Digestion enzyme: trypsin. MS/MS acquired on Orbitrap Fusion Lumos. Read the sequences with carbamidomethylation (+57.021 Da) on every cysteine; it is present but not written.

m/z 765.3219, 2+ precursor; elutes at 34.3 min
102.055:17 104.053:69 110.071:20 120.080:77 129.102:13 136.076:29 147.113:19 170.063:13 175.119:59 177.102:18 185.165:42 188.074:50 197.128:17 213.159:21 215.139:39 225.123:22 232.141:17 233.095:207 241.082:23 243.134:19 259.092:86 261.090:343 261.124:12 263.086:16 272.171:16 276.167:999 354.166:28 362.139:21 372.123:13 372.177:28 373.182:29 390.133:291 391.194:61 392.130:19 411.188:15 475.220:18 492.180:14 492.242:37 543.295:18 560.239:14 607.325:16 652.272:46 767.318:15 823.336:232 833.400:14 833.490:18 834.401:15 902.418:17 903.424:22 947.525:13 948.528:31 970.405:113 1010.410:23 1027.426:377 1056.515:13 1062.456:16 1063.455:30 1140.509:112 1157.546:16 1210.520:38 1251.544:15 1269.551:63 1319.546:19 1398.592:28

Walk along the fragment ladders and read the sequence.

Precursor m/z 765.3219, charge 2+, neutral mass 1528.629 Da.

The y series is read from the C-terminus and starts from water plus a proton (19.018):
y1 175.119: +156.101 = R
y2 276.167: +101.048 = T
y3 391.194: +115.027 = tentatively D
y4 492.242: +101.048 = T
y5 652.272: +160.030 = C(+57.02)
y7 823.336: +171.064 = maybe G + N; order not shown
y8 970.405: +147.069 = F
y9 1027.426: +57.021 = G
y10 1140.509: +113.083 = L/I
y11 1269.551: +129.042 = E
y12 1398.592: +129.041 = E
Step from the final y ion to the whole peptide (MH+): 131.04 = M

For the b series, read from the N-terminus and start from a proton (1.007):
b2 261.090: +260.083 = maybe E + M; order not shown
b3 390.133: +129.043 = E
b5 560.239: +170.106 = maybe A + V, or G + L/I; order not shown

So far the sequence reads MEELGF<gap 171.064>CT<gap 115.027>TR, with masses in place of the unread parts. L stands for leucine or isoleucine, which have the same mass.

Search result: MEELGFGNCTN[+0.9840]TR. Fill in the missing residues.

- GN: calculated 171.064, observed 171.064
- N[+0.9840]: calculated 115.027, observed 115.027
Calculated mass 1528.629 Da; observed 1528.629 Da.

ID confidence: high, 99%
Peak identities:
102.06	Imm-E
104.05	Imm-M
120.08	Imm-F
175.12	y1
215.14	internal EL-CO
225.12	internal EL-H2O
233.10	a2
241.08	internal EE-H2O
243.13	internal EL
259.09	internal EE
261.09	b2
276.17	y2
354.17	internal EEL-H2O
362.14	a3
372.12	b3-H2O
372.18	internal EEL
373.18	y3-H2O
390.13	b3
391.19	y3
475.22	y4-NH3
492.24	y4
560.24	b5
652.27	y5
823.34	y7
970.41	y8
1027.43	y9
1140.51	y10
1251.54	y11-H2O
1269.55	y11
1398.59	y12